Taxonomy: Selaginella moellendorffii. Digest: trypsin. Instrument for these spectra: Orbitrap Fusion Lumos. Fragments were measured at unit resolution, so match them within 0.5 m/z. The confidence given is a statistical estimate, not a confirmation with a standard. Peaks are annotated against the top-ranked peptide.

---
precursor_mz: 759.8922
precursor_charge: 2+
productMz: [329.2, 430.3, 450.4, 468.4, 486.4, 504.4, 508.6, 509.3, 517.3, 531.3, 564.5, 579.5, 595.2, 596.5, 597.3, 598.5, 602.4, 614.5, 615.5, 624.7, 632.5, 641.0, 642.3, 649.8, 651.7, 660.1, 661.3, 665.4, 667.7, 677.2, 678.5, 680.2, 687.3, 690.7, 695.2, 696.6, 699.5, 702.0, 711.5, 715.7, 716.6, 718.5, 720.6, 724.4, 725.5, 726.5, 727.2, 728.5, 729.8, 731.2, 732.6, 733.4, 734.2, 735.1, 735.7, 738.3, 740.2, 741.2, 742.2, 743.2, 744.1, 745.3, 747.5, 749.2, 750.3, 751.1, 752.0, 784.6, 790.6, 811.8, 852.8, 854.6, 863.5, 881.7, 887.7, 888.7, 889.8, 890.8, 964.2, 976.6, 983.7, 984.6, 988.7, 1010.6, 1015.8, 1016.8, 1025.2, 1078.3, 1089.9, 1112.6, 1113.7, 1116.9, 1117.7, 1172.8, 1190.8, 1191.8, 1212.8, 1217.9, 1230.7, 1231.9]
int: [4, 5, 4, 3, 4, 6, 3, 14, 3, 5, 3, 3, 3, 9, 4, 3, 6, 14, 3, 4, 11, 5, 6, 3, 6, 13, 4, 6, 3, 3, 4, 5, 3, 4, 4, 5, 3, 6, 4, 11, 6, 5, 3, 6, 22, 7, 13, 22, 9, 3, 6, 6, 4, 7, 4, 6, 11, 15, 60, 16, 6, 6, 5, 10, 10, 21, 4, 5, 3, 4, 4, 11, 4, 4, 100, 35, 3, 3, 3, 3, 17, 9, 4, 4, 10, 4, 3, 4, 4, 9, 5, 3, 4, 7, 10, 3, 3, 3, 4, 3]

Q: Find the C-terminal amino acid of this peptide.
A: That is arginine (R).

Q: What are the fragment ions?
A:
- y4, 430.3
- y6, 602.4
- y8, 790.6
- y9, 887.7
- y10, 1015.8
- y12, 1217.9
- y13 2+, 660.1
- b5, 504.4
- b6, 632.5
- b10, 988.7
- b12, 1190.8
- b5-H2O, 486.4
- b6-H2O, 614.5
- b12-H2O, 1172.8
- p-H2O 2+, 751.1
- y9 isotope, 888.7
- y10 isotope, 1016.8
- b12 isotope, 1191.8

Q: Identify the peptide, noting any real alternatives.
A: SLTTTQPSTATTPGR
Posterior probability: 0.99

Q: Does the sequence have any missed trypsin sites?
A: None present.